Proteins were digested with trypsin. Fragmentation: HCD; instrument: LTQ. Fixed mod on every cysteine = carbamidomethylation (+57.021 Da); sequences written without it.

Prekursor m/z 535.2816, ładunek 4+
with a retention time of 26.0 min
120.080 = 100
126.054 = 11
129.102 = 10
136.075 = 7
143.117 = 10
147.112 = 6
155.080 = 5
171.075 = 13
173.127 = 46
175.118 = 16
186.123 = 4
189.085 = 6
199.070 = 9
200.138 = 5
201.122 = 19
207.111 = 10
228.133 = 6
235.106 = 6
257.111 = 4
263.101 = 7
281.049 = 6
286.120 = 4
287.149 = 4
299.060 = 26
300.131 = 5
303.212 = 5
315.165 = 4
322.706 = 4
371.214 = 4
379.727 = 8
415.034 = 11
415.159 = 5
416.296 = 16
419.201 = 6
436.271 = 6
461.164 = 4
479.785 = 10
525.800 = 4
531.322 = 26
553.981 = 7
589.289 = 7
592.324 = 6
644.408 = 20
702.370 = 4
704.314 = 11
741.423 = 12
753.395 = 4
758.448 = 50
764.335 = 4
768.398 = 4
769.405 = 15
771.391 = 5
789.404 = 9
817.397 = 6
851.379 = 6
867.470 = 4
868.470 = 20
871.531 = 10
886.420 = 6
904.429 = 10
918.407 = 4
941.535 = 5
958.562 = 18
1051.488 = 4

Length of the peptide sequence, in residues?
18 residues.

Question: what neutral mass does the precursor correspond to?
M = (m/z − 1.00728) × 4 = 2137.097 Da.

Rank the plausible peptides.
1. ESFDFRPGMISINLDLKR, firm, 99%

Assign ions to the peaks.
120.080 [F immonium]; 155.080 [internal-PG]; 173.127 [internal-IS-CO]; 175.118 [y(1)]; 189.085 [a(2)]; 199.070 [b(2)-H2O]; 200.138 [y(3)-NH3(2+)]; 201.122 [internal-IS]; 207.111 [internal-SF-CO]; 228.133 [internal-IN]; 235.106 [internal-SF]; 263.101 [internal-FD]; 286.120 [internal-PGM]; 303.212 [y(2)]; 315.165 [internal-SIN]; 322.706 [y(5)(2+)]; 371.214 [y(6)-NH3(2+)]; 379.727 [y(6)(2+)]; 416.296 [y(3)]; 419.201 [internal-DFR]; 436.271 [y(7)(2+)]; 461.164 [b(4)-H2O]; 479.785 [y(8)(2+)]; 531.322 [y(4)]; 553.981 [y(14)(3+)]; 592.324 [y(15)(3+)]; 644.408 [y(5)]; 741.423 [y(6)-NH3]; 758.448 [y(6)]; 764.335 [b(6)-H2O]; 871.531 [y(7)]; 918.407 [b(8)-H2O]; 941.535 [y(8)-NH3]; 958.562 [y(8)]

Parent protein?
S-adenosylmethionine synthase 4 (METK4, Q9LUT2), residues 339 to 356.